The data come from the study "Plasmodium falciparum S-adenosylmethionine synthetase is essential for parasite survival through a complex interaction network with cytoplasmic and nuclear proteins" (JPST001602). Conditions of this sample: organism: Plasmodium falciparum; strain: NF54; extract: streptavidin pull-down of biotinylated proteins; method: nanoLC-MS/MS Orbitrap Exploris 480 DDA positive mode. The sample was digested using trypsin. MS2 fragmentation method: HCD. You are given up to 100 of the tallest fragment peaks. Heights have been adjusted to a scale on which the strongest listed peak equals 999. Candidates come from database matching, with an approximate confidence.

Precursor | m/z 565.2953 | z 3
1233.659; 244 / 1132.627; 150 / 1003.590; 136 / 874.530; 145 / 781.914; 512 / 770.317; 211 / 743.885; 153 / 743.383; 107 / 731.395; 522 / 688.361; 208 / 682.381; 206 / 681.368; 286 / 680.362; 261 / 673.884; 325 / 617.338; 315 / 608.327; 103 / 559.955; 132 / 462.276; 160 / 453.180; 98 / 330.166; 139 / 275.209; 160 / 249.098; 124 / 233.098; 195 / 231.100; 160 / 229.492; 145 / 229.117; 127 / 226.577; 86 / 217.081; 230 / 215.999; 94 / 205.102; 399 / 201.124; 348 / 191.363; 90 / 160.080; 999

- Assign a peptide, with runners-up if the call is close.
  MTDLTEEQKETLKK
Confidence: firm
Next best: nothing close

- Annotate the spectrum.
  DL-CO internal	201.12
a2	205.10
TD internal	217.08
DL internal	229.12
TE internal	231.10
b2	233.10
y2	275.21
TDL internal	330.17
y10-H2O²⁺	608.33
y10²⁺	617.34
y11²⁺	673.88
y12²⁺	731.40
y13²⁺	781.91
y7	874.53
y8	1003.59
y9	1132.63
y10	1233.66

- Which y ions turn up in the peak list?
  y2, y7, y8, y9, y10, y11, y12 and y13.

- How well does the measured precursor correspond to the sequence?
  We calculate m/z 565.2941, so the error is +2.2 ppm.

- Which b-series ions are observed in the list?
  b2.